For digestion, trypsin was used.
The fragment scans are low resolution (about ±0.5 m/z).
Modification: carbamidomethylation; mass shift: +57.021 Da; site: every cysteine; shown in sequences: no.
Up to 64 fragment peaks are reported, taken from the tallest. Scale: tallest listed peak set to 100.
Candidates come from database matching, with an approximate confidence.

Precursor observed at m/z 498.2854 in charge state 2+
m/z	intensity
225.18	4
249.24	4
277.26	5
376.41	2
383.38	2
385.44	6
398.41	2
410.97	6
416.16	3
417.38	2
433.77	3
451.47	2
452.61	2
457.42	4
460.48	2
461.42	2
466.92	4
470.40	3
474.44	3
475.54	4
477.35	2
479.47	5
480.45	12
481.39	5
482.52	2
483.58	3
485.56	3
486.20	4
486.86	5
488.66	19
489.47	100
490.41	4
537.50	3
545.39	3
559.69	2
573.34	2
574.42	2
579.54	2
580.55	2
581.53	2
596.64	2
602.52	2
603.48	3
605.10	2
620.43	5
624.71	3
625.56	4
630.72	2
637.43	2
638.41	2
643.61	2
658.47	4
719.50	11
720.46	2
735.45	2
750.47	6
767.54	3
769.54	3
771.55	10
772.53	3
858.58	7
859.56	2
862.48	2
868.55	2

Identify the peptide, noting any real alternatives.
HSLLEQLR [high]

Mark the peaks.
225.18 -> b2; 489.47 -> p-H2O++; 545.39 -> y4; 658.47 -> y5; 771.55 -> y6; 772.53 -> y6 isotope; 858.58 -> y7; 859.56 -> y7 isotope